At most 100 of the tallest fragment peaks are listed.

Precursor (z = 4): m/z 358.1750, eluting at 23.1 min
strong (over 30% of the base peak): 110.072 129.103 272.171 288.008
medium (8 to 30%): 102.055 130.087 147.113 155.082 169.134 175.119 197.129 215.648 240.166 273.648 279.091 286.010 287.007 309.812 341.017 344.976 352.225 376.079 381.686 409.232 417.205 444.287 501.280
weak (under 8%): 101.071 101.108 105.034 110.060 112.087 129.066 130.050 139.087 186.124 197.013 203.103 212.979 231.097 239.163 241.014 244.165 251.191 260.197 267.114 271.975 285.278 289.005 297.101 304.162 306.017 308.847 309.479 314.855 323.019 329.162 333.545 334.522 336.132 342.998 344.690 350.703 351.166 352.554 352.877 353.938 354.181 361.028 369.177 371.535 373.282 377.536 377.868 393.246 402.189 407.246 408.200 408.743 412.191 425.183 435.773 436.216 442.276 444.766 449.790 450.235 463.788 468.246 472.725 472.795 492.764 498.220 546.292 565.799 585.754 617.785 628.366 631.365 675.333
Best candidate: VPPSSEASEHHPR - 99%
PTMs: none; Molecular formula: C60H92N20O21; Calculated monoisotopic mass: 1428.6746 Da; Explained intensity: 27%; Backbone bonds with an ion: 9 of 12; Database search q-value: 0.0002; From protein: DNA-directed RNA polymerase II subunit GRINL1A (POLR2M, P0CAP2); Protein positions: 162-174; Protein's organism: Homo sapiens; Neutral mass: 1428.671 Da
Fragment assignments: immonium E (102.06) | immonium H (110.07) | immonium R-NH3 (112.09) | a2 (169.13) | y1 (175.12) | b2 (197.13) | y2 (272.17) | y4++ (273.65) | y5-H2O++ (329.16) | PPSS internal (369.18) | y6++ (381.69) | y7-H2O++ (408.20) | y3 (409.23) | y7++ (417.21) | b5-H2O (450.24) | b5 (468.25) | y8-H2O++ (472.73) | PPSSE internal (498.22) | y4 (546.29) | y5 (675.33)

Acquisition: The study's record names Homo sapiens and Mus musculus. enzyme=trypsin. Spectra were acquired on Q Exactive.